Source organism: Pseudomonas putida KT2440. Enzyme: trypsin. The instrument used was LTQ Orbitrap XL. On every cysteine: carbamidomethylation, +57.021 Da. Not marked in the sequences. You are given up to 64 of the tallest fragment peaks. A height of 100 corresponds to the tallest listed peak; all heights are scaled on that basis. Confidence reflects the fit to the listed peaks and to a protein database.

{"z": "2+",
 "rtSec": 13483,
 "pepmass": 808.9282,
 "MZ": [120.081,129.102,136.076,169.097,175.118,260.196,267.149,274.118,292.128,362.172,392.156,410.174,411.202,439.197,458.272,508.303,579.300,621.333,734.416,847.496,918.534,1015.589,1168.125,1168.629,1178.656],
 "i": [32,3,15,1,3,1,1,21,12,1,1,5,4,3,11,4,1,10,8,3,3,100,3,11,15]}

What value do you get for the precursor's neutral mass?
With 1.00728 as the proton mass, (m/z − 1.00728) × 2 = 1615.842 Da.

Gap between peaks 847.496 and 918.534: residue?
Subtraction gives 71.038, which matches the residue mass of alanine (A) (71.037).

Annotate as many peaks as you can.
y1 +R	175.118
y4 +PVS	458.272
y5 +Y	621.333
y6 +L	734.416
y7 +L	847.496
y8 +A	918.534
y9 +P	1015.589
y9^2+	508.303
y10 +Y	1178.656
b3 +GSF	292.128
b4 +F	439.197
b3-18	274.118
a4	411.202
internal PA	169.097
Imm-F	120.081
Imm-Y	136.076

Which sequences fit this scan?
GSFFYPALLYPVSR
Match probability: 0.99